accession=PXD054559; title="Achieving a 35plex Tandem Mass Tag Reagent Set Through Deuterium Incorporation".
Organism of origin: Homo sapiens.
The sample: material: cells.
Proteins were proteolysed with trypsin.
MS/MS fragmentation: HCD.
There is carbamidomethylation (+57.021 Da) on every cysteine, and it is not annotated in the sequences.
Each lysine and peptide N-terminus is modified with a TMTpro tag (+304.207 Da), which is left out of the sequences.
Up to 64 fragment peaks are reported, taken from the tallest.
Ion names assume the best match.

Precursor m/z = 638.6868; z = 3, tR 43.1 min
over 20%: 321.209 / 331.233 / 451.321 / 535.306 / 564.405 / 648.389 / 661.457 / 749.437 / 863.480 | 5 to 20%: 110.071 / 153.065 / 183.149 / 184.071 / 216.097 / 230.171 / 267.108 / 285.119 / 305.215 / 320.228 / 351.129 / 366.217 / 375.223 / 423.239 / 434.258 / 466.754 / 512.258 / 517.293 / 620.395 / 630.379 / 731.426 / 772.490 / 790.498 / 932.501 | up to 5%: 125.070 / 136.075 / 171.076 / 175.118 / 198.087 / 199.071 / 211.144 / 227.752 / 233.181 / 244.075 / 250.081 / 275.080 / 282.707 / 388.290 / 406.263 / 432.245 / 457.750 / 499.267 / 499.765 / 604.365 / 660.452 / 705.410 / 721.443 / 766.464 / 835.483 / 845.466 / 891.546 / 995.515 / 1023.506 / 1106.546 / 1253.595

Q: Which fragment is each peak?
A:
183.15,internal PL-CO
198.09,internal TN-H2O
211.14,internal PL
216.10,internal TN
275.08,internal NC
282.71,y2++
305.22,whole tag
331.23,y3++
406.26,a1+
434.26,b1+
451.32,y1+
517.29,b2-H2O+
535.31,b2+
564.41,y2+
620.40,a3+
630.38,b3-H2O+
648.39,b3+
661.46,y3+
721.44,a4+
731.43,b4-H2O+
749.44,b4+
772.49,y4-H2O+
790.50,y4+
835.48,a5+
845.47,b5-H2O+
863.48,b5+
891.55,y5+
995.52,a6+
1023.51,b6+
1106.55,b7-H2O+
1253.60,b8+

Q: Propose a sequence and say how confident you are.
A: ETLTNCTEPLK, confident, 99%